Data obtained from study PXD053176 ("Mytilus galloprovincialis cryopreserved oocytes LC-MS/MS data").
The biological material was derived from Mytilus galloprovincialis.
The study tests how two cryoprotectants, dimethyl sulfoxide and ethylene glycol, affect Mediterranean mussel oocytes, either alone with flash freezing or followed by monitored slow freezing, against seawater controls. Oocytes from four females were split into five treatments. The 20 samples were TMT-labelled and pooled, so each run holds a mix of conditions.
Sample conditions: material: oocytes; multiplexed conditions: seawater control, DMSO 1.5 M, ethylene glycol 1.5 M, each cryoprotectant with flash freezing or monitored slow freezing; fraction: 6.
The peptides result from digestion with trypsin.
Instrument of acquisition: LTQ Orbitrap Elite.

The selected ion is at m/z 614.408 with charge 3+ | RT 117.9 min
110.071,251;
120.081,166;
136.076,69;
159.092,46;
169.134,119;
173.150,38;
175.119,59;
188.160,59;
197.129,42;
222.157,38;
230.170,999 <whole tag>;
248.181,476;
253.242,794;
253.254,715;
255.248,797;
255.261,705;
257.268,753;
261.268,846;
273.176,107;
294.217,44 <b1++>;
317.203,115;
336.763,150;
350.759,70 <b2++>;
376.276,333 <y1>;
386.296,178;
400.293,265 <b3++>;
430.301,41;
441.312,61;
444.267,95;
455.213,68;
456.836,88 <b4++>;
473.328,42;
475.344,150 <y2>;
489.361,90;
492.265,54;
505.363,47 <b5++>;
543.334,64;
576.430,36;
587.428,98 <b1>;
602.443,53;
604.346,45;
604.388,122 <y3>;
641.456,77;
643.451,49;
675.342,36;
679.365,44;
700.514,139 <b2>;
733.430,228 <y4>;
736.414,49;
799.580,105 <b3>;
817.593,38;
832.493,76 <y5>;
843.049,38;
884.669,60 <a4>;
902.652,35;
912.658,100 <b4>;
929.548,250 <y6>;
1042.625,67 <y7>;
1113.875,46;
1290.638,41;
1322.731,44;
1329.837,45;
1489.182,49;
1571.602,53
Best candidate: [+229.1629]-K[+229.1629]IVLPVEEVK[+229.1629] - high
Formula: C78[13C]12H156N15[15N]3O21
Monoisotopic mass: 1840.2006 Da
Matched intensity: 29%
Protein: Uncharacterized protein (MGAL_10B021667, A0A8B6G946)
Measured neutral mass: 1840.202 Da
Order not shown by the fragments: none